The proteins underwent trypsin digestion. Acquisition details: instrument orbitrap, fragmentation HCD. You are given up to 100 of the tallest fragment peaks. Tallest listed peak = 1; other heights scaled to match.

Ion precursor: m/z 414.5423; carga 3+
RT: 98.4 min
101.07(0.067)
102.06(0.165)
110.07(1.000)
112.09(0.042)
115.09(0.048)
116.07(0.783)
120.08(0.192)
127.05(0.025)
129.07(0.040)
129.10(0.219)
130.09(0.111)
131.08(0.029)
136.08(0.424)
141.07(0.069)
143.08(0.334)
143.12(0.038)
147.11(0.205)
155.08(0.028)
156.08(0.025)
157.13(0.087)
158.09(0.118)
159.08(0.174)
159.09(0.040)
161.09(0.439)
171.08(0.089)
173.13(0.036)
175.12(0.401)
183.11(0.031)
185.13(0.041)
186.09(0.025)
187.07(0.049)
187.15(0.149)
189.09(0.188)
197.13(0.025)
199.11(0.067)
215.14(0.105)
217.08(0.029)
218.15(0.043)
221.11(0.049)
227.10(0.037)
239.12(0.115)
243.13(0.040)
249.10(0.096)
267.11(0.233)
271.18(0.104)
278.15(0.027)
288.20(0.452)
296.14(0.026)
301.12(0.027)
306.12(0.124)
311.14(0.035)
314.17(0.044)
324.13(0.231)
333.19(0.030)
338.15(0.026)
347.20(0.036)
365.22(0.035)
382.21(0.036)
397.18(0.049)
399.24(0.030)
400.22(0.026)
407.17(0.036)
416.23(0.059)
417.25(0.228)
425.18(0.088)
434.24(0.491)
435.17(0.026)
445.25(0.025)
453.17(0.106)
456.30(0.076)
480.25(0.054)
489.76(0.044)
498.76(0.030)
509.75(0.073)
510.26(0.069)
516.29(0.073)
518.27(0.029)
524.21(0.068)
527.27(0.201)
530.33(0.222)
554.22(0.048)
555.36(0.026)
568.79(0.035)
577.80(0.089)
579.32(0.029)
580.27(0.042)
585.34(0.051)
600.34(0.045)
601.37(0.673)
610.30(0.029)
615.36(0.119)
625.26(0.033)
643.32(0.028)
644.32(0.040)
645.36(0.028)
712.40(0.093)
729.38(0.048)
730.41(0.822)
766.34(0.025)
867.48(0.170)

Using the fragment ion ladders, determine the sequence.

Precursor record: m/z 414.5423 | charge 3+ | neutral mass 1240.605 Da.

y ladder, read from the C-terminal end, beginning with water plus a proton (19.018):
y1 175.12: +156.10 = R
y2 288.20: +113.08 = L/I
y3 417.25: +129.05 = E
y4 530.33: +113.08 = L/I
y5 601.37: +71.04 = A
y6 730.41: +129.04 = E
y7 867.48: +137.07 = H
MH+ exceeds the last y ion by 374.13, corresponding to unidentified residues

Reading, N- to C-terminus: [374.13]HEALELR (unresolved stretches are given as masses). I and L are not distinguished.

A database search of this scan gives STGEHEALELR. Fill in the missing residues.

374.13 Da is STGE, whose residues add up to 374.144.
Calculated mass 1240.605 Da; observed 1240.605 Da.

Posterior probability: 99%
Labelled peaks: 175.12: y(1), 288.20: y(2), 417.25: y(3), 530.33: y(4), 601.37: y(5), 730.41: y(6), 867.48: y(7), 434.24: y(7)(2+), 498.76: y(8)(2+), 527.27: y(9)(2+), 577.80: y(10)(2+), 189.09: b(2), 158.09: y(1)-17, 271.18: y(2)-17, 399.24: y(3)-18, 400.22: y(3)-17, 712.40: y(6)-18, 489.76: y(8)-18(2+), 518.27: y(9)-18(2+), 568.79: y(10)-18(2+), 171.08: b(2)-18, 161.09: a(2), 131.08: int. TG-28, 141.07: int. TG-18, 157.13: int. AL-28, 159.08: int. TG, 185.13: int. AL, 187.07: int. GE, 215.14: int. LE-28, 239.12: int. EH-28, 243.13: int. LE, 249.10: int. EH-18, 267.11: int. EH, 306.12: int. GEH-18, 314.17: int. EAL, 324.13: int. GEH, 338.15: int. HEA, 425.18: int. TGEH, 453.17: int. GEHE, 102.06: immonium E, 110.07: immonium H, 112.09: immonium R-17